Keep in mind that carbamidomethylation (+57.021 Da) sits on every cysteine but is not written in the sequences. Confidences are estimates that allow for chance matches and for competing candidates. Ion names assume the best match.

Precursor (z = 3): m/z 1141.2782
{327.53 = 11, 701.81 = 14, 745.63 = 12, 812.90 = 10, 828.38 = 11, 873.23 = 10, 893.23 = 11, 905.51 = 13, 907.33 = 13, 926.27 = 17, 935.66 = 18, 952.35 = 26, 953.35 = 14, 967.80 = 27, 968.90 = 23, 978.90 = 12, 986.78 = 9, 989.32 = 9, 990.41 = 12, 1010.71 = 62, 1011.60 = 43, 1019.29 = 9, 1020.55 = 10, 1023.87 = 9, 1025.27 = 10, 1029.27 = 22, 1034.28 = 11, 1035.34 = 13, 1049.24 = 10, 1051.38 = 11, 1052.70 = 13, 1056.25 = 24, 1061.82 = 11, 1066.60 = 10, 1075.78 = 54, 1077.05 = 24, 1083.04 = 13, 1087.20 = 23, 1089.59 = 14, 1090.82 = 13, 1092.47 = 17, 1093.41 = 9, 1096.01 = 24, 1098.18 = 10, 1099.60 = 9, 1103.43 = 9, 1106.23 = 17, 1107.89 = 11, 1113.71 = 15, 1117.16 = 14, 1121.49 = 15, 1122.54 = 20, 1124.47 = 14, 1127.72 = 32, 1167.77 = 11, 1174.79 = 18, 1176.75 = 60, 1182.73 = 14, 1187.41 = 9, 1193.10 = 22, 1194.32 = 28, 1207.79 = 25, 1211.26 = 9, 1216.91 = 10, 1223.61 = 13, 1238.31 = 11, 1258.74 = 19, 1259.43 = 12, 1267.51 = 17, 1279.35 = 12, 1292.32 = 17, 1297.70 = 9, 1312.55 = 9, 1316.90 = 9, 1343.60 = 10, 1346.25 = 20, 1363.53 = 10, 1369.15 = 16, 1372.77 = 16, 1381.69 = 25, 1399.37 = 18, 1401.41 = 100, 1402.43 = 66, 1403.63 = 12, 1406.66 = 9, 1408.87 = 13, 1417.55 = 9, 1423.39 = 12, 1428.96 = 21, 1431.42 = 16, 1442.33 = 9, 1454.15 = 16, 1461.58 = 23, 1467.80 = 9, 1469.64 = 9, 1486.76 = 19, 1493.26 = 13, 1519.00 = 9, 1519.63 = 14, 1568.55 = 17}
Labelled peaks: -
Candidate: not identified
Neutral mass: 3420.813 Da

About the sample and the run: Proteins were subjected to digestion with trypsin. The fragmentation method was CID. Fragment masses are of low resolution, good to about 0.5 m/z.